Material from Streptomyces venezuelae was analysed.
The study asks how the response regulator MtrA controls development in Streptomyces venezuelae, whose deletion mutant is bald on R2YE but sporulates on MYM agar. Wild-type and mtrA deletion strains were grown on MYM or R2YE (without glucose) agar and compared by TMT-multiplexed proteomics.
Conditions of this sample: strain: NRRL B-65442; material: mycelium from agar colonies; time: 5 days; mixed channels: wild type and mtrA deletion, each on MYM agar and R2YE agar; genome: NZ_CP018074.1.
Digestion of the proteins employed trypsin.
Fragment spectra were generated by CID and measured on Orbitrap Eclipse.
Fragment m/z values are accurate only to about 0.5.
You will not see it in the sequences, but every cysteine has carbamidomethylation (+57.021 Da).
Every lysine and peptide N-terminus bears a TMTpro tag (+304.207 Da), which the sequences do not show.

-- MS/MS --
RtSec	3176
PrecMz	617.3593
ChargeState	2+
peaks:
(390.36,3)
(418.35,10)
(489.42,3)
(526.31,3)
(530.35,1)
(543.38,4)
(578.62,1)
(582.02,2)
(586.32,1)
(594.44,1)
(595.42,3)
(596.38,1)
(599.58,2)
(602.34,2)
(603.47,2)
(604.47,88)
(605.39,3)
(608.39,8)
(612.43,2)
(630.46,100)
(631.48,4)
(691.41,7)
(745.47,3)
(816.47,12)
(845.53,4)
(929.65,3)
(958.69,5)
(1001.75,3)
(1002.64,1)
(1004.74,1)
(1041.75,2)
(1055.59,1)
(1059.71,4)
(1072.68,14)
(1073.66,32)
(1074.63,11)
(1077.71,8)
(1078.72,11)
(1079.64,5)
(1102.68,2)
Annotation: 543.38 y5 | 630.46 y6 +S | 745.47 y7 +D | 816.47 y8 +A | 418.35 b1 +L | 489.42 b2 +A | 604.47 b3 +D | 691.41 b4 +S | 845.53 b6 +PG | 958.69 b7 +L | 1059.71 b8 +T | 526.31 y5-NH3 | 612.43 y6-H2O | 390.36 a1 | 608.39 prec-H2O++ | 605.39 b3 iso1 | 631.48 y6 iso1
Leading candidate: LADSPGLTR (near certain, 99%)
Elemental formula: C47[13C]7H93N13[15N]2O17 | Calculated monoisotopic mass: 1232.7049 Da | Precursor mass error: -0.7 ppm | Order taken from the database: P5-G6